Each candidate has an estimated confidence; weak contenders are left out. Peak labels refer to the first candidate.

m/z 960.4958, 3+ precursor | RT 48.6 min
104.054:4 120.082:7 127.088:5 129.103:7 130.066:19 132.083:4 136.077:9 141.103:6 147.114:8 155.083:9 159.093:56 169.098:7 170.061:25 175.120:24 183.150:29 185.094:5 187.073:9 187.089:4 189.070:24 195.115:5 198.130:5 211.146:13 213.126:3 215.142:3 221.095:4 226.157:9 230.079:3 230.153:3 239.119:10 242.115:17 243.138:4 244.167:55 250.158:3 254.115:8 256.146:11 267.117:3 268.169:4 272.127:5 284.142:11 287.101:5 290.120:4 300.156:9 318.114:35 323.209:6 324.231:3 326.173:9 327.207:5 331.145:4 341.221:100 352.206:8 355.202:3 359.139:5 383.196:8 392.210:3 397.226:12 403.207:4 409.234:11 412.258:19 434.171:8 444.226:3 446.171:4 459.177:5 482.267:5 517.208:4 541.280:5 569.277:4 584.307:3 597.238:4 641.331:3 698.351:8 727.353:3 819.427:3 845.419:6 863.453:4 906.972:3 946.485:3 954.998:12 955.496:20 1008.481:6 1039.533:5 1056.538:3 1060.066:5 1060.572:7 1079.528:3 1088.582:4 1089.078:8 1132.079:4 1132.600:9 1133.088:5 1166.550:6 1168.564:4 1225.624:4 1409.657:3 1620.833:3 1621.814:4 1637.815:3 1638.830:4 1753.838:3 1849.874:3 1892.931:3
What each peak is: 175.120 = y1 +R, 409.234 = y3 +PH, 819.427 = y13++, 954.998 = y16++ +PSS, 1060.066 = y18++ +PL, 1088.582 = y19++ +G, 1132.079 = y20++ +S, 189.070 = b2 +MG, 318.114 = b3 +E, 392.210 = y3-NH3, 1039.533 = y8-NH3, 1168.564 = y9-NH3, 1620.833 = y13-NH3, 946.485 = y16-NH3++, 290.120 = a3, 242.115 = int SGP, 254.115 = int PSS-H2O, 268.169 = int GPL, 272.127 = int PSS, 300.156 = int GEL, 324.231 = int PIL, 331.145 = int WSG, 355.202 = int SGPL, 444.226 = int LWSG, 482.267 = int PLPSS, 104.054 = M immonium, 120.082 = F immonium, 159.093 = W immonium, 955.496 = y16++ isotope, 1060.572 = y18++ isotope, 1089.078 = y19++ isotope
Proposed sequence: MGELWSGPLPSSPILEEWTGFRPHR, good, 90%
PTMs: none; Molecular formula: C132H195N35O36S; Calculated mass: 2878.4225 Da; Precursor mass error: +15.0 ppm; Intensity explained: 34%; Precursor neutral mass: 2878.466 Da; Order not fixed by the main ion series: M1-G2, L4-W5, P8-L9, P10-S12, P13-R22, P23-H24

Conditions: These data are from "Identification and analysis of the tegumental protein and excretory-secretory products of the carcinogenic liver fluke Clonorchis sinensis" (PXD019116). Species in the dataset: Rattus norvegicus and Clonorchis sinensis. The digesting enzyme was trypsin. Recorded on LTQ Orbitrap Elite.